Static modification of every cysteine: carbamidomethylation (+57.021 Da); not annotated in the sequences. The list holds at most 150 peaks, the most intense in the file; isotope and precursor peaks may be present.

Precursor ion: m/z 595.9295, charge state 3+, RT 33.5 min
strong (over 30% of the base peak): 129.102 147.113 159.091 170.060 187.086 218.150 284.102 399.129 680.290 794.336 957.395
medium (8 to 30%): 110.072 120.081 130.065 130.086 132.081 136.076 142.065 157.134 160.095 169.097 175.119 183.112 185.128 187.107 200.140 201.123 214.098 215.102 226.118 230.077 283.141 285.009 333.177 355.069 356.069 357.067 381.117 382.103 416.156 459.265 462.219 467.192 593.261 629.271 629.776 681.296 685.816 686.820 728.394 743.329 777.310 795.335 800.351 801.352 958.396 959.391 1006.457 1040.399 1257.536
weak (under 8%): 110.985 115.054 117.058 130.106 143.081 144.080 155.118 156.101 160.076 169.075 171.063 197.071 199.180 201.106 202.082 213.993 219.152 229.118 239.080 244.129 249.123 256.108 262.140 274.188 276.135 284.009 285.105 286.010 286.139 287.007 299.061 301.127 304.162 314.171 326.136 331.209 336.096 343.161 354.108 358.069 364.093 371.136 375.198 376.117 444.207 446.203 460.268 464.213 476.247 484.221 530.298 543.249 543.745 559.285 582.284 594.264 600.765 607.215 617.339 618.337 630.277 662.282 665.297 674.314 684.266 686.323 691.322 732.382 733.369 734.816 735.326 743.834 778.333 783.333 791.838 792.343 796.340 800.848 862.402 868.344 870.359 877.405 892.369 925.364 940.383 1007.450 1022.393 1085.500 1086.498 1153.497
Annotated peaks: {"147.113": "y1 +K", "218.150": "y2 +A", "333.177": "y3 +D", "462.219": "y4 +E", "593.261": "y5 +M", "680.290": "y6 +S", "794.336": "y7 +N", "957.395": "y8 +Y", "1085.500": "y9 +K", "543.249": "y9++", "600.765": "y10++ +D", "1257.536": "y11 +G", "629.271": "y11++", "685.816": "y12++ +L", "743.329": "y13++ +D", "800.351": "y14++ +N", "301.127": "b2 +WN", "416.156": "b3 +D", "129.102": "y1-H2O", "130.086": "y1-NH3", "200.140": "y2-H2O", "201.123": "y2-NH3", "444.207": "y4-H2O", "662.282": "y6-H2O", "777.310": "y7-NH3", "734.816": "y13-NH3++", "791.838": "y14-NH3++", "284.102": "b2-NH3", "399.129": "b3-NH3", "684.266": "b6-NH3", "202.082": "internal NS", "229.118": "internal DL", "230.077": "internal ND", "244.129": "internal DK", "286.139": "internal DLG", "343.161": "internal NDL", "376.117": "internal MED", "464.213": "internal GDKY", "136.076": "Imm-Y", "159.091": "Imm-W", "130.106": "y1-H2O 13C", "160.095": "Imm-W 13C", "219.152": "y2 13C", "285.105": "b2-NH3 13C", "594.264": "y5 13C", "629.776": "y11++ 13C", "630.277": "y11++ 13C2", "681.296": "y6 13C", "686.323": "y12++ 13C", "743.834": "y13++ 13C", "792.343": "y14-NH3++ 13C", "795.335": "y7 13C", "796.340": "y7 13C2", "800.848": "y14++ 13C", "958.396": "y8 13C", "959.391": "y8 13C2", "1086.498": "y9 13C"}
Interpretation: WNDLGDKYNSMEDAK - secure, 99%
Modified residues: none
Molecular formula: C76H112N20O28S
Precursor error: -0.5 ppm
Protein match: Thioredoxin domain-containing protein 5 (TXNDC5, Q8NBS9)
Residues: 99-113
Measured neutral mass: 1784.767 Da
Order taken from the database: none

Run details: The sample was prepared from Homo sapiens. The method of fragmentation was HCD.